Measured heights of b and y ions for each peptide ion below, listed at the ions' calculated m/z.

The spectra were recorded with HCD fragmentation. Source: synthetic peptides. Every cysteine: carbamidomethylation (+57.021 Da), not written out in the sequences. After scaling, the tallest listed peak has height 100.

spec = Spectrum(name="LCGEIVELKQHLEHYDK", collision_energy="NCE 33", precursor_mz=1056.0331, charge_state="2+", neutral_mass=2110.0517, mzs=[147.113,262.140,274.122,331.143,425.203,460.186,562.262,573.270,672.339,691.305,769.902,801.381,804.389,826.444,843.935,914.465,919.476,925.467,941.448,982.980,999.491,1069.506,1170.619,1197.601,1307.678,1310.685,1439.728,1538.796,1549.804,1837.944], intensities=[5.3,7.9,47.4,18.4,39.5,100.0,52.6,18.4,13.2,26.3,5.3,13.2,21.1,15.8,5.3,2.6,15.8,5.3,31.6,23.7,15.8,18.4,10.5,34.2,10.5,23.7,29.0,23.7,10.5,2.6], ann=["y1","y2","b2","b3","y3","b4","y4","b5","b6","y5","y12++","b7","y6","y13++","b14++","b8","y15++","b15++","y7","b16++","y16++","y8","b10","y9","b11","y10","y11","y12","b13","y15"])

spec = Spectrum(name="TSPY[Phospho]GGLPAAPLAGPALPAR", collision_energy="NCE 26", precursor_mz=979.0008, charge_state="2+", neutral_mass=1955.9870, mzs=[175.119,343.209,456.293,529.169,601.356,624.383,643.212,681.404,752.441,756.296,884.961,924.386,928.477,962.578,995.423,1033.615,1104.652,1201.705,1205.560,1276.597,1314.789,1371.811,1428.832,1614.793], intensities=[2.0,14.0,3.0,1.0,2.0,5.0,1.0,11.0,5.0,23.0,94.0,3.0,3.0,40.0,11.0,10.0,3.0,100.0,2.0,3.0,4.0,4.0,5.0,3.0], ann=["y1","y3","y4","b4","y13++","y6","b6","y7","y8","b7","y18++","b9","y19++","y10","b10","y11","y12","y13","b12","b13","y14","y15","y16","b17"])

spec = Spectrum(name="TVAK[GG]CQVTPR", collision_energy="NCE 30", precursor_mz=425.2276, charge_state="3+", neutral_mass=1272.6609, mzs=[175.119,187.113,201.123,257.653,272.172,373.219,380.692,472.288,501.755,514.298,537.280,586.814,600.346,674.329,760.377,802.388,1002.515], intensities=[15.0,1.0,44.0,1.0,50.0,70.0,3.0,45.0,22.0,2.0,23.0,2.0,33.0,2.0,100.0,6.0,2.0], ann=["y1","y3++","b2","b4++","y2","y3","y6++","y4","b8++","b4","y8++","y9++","y5","b5","y6","b6","y7"])

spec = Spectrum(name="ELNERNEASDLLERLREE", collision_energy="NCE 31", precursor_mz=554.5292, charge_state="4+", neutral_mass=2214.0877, mzs=[243.134,351.698,416.220,420.558,472.762,529.304,546.288,577.299,586.817,620.313,630.333,658.328,665.852,696.022,730.373,787.394], intensities=[4.0,4.0,2.0,2.0,8.0,32.0,2.0,21.0,24.0,26.0,100.0,90.0,45.0,8.0,5.0,3.0], ann=["b2","y5++","y6++","y10+++","y7++","y8++","y4","y14+++","y9++","y15+++","y10++","y16+++","y11++","y17+++","y12++","y13++"])

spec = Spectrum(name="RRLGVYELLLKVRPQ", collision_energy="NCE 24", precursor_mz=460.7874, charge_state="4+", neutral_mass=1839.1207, mzs=[314.200,370.742,437.748,483.827,494.290,499.299,550.832,607.374,627.394,740.478], intensities=[12.5,25.0,50.0,25.0,75.0,62.5,100.0,62.5,37.5,25.0], ann=["y5++","y6++","b7++","y8++","b8++","y4","b9++","b10++","y5","y6"])

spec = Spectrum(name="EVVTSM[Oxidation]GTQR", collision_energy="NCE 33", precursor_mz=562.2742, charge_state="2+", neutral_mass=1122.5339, mzs=[175.119,229.118,303.178,304.645,328.187,348.161,398.685,404.225,429.234,448.219,461.247,608.282,695.314,796.362,895.430], intensities=[9.0,62.0,6.0,4.0,8.0,9.0,15.0,4.0,2.0,6.0,39.0,29.0,68.0,100.0,53.0], ann=["y1","b2","y2","y5++","b3","y6++","y7++","y3","b4","y8++","y4","y5","y6","y7","y8"])

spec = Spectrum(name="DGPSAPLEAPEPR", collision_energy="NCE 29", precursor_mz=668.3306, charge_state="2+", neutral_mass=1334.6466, mzs=[270.108,272.172,357.140,428.178,454.745,490.264,498.267,569.304,582.306,638.314,698.347,767.357,811.431,838.394,908.484,979.521,1066.553], intensities=[2.0,11.0,3.0,21.0,7.0,2.0,10.0,14.0,12.0,1.0,6.0,1.0,3.0,1.0,100.0,7.0,4.0], ann=["b3","y2","b4","b5","y8++","y9++","y4","y5","y11++","b7","y6","b8","y7","b9","y8","y9","y10"])